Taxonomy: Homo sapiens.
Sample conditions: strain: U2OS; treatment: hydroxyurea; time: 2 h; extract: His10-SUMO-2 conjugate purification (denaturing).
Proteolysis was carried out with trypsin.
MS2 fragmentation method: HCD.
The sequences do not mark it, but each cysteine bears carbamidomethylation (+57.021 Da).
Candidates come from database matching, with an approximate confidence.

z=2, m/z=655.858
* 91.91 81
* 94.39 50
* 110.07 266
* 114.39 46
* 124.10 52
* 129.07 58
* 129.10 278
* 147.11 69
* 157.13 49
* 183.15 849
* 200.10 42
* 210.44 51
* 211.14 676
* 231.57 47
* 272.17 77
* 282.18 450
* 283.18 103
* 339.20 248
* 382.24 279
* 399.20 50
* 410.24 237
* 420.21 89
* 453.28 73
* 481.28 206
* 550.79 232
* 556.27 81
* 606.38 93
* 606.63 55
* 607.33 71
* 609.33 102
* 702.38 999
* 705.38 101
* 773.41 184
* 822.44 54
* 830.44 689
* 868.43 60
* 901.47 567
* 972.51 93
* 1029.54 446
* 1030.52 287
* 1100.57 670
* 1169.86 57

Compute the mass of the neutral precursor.
Computed: 1309.701 Da. Method: (m/z − 1.00728) × 2.

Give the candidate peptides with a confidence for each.
PLAGAAGAPGKGSEK, 99%

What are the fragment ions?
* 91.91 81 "?"
* 94.39 50 "?"
* 110.07 266 "?"
* 114.39 46 "?"
* 124.10 52 "?"
* 129.07 58 "int. AG"
* 129.10 278 "y1-H2O"
* 147.11 69 "y1"
* 157.13 49 "?"
* 183.15 849 "a2"
* 200.10 42 "int. AGA"
* 210.44 51 "?"
* 211.14 676 "b2"
* 231.57 47 "?"
* 272.17 77 "?"
* 282.18 450 "b3"
* 283.18 103 "?"
* 339.20 248 "b4"
* 382.24 279 "a5"
* 399.20 50 "?"
* 410.24 237 "b5"
* 420.21 89 "y4"
* 453.28 73 "a6"
* 481.28 206 "b6"
* 550.79 232 "y13(2+)"
* 556.27 81 "int. PGKGSE"
* 606.38 93 "?"
* 606.63 55 "?"
* 607.33 71 "y14(2+)"
* 609.33 102 "b8"
* 702.38 999 "y7"
* 705.38 101 "?"
* 773.41 184 "y8"
* 822.44 54 "?"
* 830.44 689 "y9"
* 868.43 60 "?"
* 901.47 567 "y10"
* 972.51 93 "y11"
* 1029.54 446 "y12"
* 1030.52 287 "?"
* 1100.57 670 "y13"
* 1169.86 57 "?"

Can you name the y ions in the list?
y1, y4, y7, y8, y9, y10, y11, y12, y13 and y14.

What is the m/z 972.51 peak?
The peak at m/z 972.51 is the ion y11, which here means the last 11 residues (AAGAPGKGSEK), charge 1+.